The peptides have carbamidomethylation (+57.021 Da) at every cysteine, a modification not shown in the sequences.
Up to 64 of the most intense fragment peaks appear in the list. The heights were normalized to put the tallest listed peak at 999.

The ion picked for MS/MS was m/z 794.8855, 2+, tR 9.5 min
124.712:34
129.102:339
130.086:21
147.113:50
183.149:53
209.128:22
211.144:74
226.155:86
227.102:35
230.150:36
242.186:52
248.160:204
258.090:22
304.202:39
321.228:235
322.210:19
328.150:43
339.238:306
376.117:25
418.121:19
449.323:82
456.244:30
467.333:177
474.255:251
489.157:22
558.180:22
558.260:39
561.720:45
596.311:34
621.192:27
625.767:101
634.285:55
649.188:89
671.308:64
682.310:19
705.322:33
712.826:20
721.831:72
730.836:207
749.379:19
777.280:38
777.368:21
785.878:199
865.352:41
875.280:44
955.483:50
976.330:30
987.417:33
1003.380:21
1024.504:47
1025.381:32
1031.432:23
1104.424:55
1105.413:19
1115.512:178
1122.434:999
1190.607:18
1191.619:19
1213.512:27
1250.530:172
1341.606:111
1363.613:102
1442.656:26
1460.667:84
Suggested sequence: KPLKPCCACPETK
Confidence: 0.99
Chemical formula: C66H113N19O20S3; Monoisotopic mass: 1587.7571 Da; Intensity explained: 91%; Bond coverage: 11 of 12; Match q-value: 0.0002; Protein match: Cytochrome c oxidase copper chaperone (COX17, Q14061); Residues: 18-30; Organism: Homo sapiens
Fragment matches:
| m/z | ion |
|---|---|
| 147.113 | y1 |
| 248.160 | y2 |
| 474.255 | y4 |
| 634.285 | y5 |
| 705.322 | y6 |
| 865.352 | y7 |
| 1025.381 | y8 |
| 1122.434 | y9 |
| 561.720 | y9(2+) |
| 1250.530 | y10 |
| 625.767 | y10(2+) |
| 1363.613 | y11 |
| 682.310 | y11(2+) |
| 1460.667 | y12 |
| 730.836 | y12(2+) |
| 226.155 | b2 |
| 339.238 | b3 |
| 467.333 | b4 |
| 955.483 | b8 |
| 1115.512 | b9 |
| 558.260 | b9(2+) |
| 1341.606 | b11 |
| 671.308 | b11(2+) |
| 1442.656 | b12 |
| 721.831 | b12(2+) |
| 129.102 | y1-H2O |
| 130.086 | y1-NH3 |
| 230.150 | y2-H2O |
| 456.244 | y4-H2O |
| 1104.424 | y9-H2O |
| 1105.413 | y9-NH3 |
| 209.128 | b2-NH3 |
| 321.228 | b3-H2O |
| 322.210 | b3-NH3 |
| 449.323 | b4-H2O |
| 712.826 | b12-H2O(2+) |
| 785.878 | precursor-H2O(2+) |
| 183.149 | int(PL-CO) |
| 211.144 | int(PL) |
| 227.102 | int(PE) |
| 242.186 | int(LK) |
| 258.090 | int(PC) |
| 328.150 | int(PET) |
| 418.121 | int(PCC) |
| 489.157 | int(PCCA) |
| 649.188 | int(PCCAC) |

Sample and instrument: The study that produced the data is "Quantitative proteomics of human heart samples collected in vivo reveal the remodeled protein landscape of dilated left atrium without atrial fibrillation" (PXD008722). organism=Homo sapiens. Sample details: material: right atrium biopsy; clinical group: mitral valve regurgitation; fraction: 11. Protease: trypsin. MS/MS on Q Exactive, fragmentation by HCD.